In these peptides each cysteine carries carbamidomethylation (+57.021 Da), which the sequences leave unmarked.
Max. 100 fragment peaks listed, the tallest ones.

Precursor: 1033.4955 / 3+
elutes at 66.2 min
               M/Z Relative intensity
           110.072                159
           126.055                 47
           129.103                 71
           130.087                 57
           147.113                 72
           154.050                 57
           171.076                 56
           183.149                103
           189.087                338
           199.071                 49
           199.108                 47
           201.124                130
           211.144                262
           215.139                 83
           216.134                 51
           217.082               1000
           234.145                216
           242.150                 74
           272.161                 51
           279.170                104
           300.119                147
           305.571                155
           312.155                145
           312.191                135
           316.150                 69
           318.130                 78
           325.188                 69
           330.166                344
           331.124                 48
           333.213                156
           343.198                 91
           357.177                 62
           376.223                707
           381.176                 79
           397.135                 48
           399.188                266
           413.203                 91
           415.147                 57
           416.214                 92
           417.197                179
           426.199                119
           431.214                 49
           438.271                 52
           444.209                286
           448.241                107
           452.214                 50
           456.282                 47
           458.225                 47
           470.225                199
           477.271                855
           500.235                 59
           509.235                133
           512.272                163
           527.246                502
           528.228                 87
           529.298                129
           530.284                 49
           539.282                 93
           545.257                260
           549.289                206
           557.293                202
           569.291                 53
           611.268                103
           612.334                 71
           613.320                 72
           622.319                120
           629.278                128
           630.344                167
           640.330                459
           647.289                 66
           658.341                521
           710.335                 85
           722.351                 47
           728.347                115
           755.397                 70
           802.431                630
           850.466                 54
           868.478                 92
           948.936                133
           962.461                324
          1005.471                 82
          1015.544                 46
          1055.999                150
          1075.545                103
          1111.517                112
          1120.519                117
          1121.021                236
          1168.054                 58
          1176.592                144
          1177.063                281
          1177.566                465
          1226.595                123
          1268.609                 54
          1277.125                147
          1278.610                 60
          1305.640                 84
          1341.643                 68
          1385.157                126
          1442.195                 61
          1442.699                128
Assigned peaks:
147.11  y1
234.15  y2
333.21  y3
448.24  y4
549.29  y5
802.43  y8
962.46  y9
1075.55  y10
1176.59  y11
1305.64  y12
1442.70  y13
948.94  y17^2
1005.47  y18^2
1056.00  y19^2
1120.52  y20^2
1177.06  y21^2
1226.60  y22^2
1277.13  y23^2
1341.64  y24^2
1385.16  y25^2
217.08  b2
330.17  b3
417.20  b4
647.29  b6
129.10  y1-H2O
130.09  y1-NH3
216.13  y2-H2O
431.21  y4-NH3
630.34  y6-H2O
1111.52  y20-H2O^2
1168.05  y21-H2O^2
1268.61  y23-NH3^2
199.07  b2-H2O
312.16  b3-H2O
399.19  b4-H2O
528.23  b5-H2O
629.28  b6-H2O
728.35  b7-H2O
189.09  a2
201.12  internal LS
215.14  internal TL
300.12  internal SET-H2O
316.15  internal VTD
318.13  internal SET
470.23  internal PGVTD
569.29  internal PGVTDV
110.07  immonium H
1121.02  y20^2 iso1
1177.57  y21^2 iso1
Candidate peptides: {"SELSETVLETLHDAMHETLCPGVTDVSK": "99%"}
Formula: C130H212N34O49S2
Error: +2.0 ppm
Matched intensity: 53%
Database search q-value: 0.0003
Protein's organism: Mus musculus
Precursor neutral mass: 3097.465 Da
Peptide ends: one end was not made by the enzyme

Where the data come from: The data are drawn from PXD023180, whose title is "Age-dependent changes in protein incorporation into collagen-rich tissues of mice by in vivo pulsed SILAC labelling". The sample derives from Mus musculus. The protease here was trypsin. The fragmentation method was HCD.